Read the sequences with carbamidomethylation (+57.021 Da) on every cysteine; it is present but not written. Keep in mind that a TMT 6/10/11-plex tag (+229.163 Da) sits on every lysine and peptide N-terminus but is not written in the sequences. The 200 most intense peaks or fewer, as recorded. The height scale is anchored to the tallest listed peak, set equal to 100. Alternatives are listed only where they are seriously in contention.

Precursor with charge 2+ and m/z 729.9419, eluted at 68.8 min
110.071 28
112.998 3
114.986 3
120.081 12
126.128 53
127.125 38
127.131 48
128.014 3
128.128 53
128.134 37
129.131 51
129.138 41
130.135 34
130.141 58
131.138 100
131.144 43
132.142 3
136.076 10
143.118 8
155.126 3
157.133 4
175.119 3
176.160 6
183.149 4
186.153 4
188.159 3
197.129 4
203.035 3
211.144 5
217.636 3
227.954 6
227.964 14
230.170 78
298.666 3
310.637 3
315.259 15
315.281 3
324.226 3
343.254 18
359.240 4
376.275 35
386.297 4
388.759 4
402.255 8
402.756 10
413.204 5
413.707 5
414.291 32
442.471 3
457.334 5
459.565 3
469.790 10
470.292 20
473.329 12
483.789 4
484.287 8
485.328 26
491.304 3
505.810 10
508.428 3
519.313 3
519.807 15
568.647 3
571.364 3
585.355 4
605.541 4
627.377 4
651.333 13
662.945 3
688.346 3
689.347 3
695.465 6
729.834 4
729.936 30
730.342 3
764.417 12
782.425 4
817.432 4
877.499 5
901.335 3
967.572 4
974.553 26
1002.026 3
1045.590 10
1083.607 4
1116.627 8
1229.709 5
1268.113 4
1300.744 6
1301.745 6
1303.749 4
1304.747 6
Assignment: IAAPLLCDK
How sure: near certain
Modifications: only the fixed ones | Elemental formula: C60[13C]8H117N13[15N]2O17S | Theoretical neutral mass: 1457.8682 Da | Mass error: +0.7 ppm | Cleavages seen: 8 of 8 | Source protein: GH12023p (Dmel\CG10286, Q9VI15) | Taxon: Drosophila melanogaster | Neutral mass: 1457.869 Da
Assigned peaks: 131.138 is reporter ion | 230.170 is tag ion | 130.141 is reporter ion | 126.128 is reporter ion | 128.128 is reporter ion | 129.131 is reporter ion | 127.131 is reporter ion | 131.144 is reporter ion | 129.138 is reporter ion | 127.125 is reporter ion | 128.134 is reporter ion | 376.275 is y1 | 130.135 is reporter ion | 414.291 is b2 | 729.936 is precursor^2+ | 485.328 is b3 | 974.553 is y6 | 343.254 is b1 | 315.259 is a1 | 651.333 is y3 | 764.417 is y4 | 1045.590 is y7 | 1116.627 is y8 | 695.465 is b5 | 457.334 is a3 | 877.499 is y5 | 386.297 is a2 | 1083.607 is b8 | 132.142 is reporter ion isotope | 491.304 is y2 | 324.226 is int PLL

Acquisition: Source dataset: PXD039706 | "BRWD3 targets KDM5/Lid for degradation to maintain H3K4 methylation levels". Derived from Drosophila melanogaster. Sample details: material: embryos; time: 18-24 h after egg laying; extract: anti-HA immunoprecipitation; mixed conditions: BRWD3-HA IP and Oregon-R control IP, 3 replicates each. The digest was prepared with trypsin. Data were collected with HCD fragmentation on Orbitrap Fusion.